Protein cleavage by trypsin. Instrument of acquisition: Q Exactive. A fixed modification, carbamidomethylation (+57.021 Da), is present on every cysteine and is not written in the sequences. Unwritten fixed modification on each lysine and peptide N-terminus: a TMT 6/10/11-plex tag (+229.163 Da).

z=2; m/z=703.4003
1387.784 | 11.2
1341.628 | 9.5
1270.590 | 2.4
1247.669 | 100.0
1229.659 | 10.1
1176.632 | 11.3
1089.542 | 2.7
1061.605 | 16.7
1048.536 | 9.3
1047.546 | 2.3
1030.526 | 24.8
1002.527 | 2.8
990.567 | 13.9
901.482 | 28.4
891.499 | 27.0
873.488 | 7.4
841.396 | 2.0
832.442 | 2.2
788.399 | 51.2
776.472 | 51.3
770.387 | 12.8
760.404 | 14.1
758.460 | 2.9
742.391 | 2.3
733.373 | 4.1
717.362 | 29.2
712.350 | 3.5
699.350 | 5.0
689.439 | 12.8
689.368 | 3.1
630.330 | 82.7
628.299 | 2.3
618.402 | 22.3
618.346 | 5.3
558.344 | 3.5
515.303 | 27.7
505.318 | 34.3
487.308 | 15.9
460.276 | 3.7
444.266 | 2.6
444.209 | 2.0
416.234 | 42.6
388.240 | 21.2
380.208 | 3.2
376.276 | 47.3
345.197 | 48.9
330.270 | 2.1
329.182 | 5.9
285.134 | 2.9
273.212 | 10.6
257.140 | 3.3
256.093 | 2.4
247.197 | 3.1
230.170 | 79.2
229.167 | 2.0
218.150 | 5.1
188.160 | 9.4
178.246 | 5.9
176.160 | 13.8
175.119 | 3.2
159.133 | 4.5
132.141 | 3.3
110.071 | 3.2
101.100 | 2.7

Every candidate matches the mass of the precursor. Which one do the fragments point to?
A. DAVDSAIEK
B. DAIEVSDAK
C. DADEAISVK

Result: A, DAVDSAIEK. b and y ions matched: 16 for A, 6 for B and 6 for C.

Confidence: 99%
Peak labels:
230.170  tag ion
345.197  b1
376.276  y1
388.240  a2
416.234  b2
487.308  a3
505.318  y2
515.303  b3
618.402  y3
630.330  b4
689.368  a5
689.439  y4
699.350  b5-18
717.362  b5
758.460  y5-18
760.404  a6
770.387  b6-18
776.472  y5
788.399  b6
873.488  y6-18
891.499  y6
901.482  b7
990.567  y7
1002.527  a8
1030.526  b8
1061.605  y8